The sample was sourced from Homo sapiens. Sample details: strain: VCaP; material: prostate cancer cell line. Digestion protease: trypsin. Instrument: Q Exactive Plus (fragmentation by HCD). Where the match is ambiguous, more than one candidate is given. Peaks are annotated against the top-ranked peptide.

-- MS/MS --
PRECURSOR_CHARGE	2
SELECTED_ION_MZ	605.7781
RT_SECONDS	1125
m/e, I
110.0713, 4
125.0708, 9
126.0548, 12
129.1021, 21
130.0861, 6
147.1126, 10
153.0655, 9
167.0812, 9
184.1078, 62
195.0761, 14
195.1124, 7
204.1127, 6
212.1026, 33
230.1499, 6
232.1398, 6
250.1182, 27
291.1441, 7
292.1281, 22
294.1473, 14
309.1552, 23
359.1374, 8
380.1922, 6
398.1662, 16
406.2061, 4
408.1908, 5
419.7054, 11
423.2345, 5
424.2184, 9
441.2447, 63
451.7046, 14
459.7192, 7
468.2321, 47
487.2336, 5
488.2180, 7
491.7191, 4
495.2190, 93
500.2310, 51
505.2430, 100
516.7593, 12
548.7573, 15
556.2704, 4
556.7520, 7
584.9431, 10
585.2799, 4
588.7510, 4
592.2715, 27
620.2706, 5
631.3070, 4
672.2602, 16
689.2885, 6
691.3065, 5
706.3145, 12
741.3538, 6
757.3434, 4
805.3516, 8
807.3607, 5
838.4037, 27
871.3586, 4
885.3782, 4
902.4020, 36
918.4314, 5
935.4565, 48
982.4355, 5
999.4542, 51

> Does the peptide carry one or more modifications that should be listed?
Yes, it has oxidation on M10.

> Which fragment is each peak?
505.2430 y4, 495.2190 internal PPNAD, 441.2447 y4-CH4SO, 184.1078 a2, 999.4542 y9, 500.2310 y9++, 935.4565 y9-CH4SO, 468.2321 y9-CH4SO++, 902.4020 y8, 212.1026 b2, 838.4037 y8-CH4SO, 592.2715 internal PPPNAD, 309.1552 b3, 292.1281 b3-NH3, 129.1021 y1-H2O, 398.1662 internal PNAD, 548.7573 y10++, 195.0761 b2-NH3, 451.7046 y8++, 294.1473 y2, 706.3145 b7, 516.7593 y10-CH4SO++, 419.7054 y8-CH4SO++, 147.1126 y1, 359.1374 internal PNM(+15.99), 805.3516 y7, 291.1441 b3-H2O, 195.1124 internal PP, 488.2180 y4-NH3, 741.3538 y7-CH4SO, 380.1922 internal PPNA, 689.2885 b7-NH3, 130.0861 y1-NH3, 230.1499 y2-CH4SO, 691.3065 y6, 620.2706 y5, 487.2336 y4-H2O, 982.4355 y9-NH3, 408.1908 y3, 491.7191 y9-NH3++, 885.3782 y8-NH3, 406.2061 b4, 556.2704 y5-CH4SO

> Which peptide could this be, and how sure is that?
1. NPPPNADPNM(+15.99)K - confident

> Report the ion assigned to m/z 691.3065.
The peak at m/z 691.3065 belongs to y6, i.e. the last 6 residues (ADPNMK), charge 1+.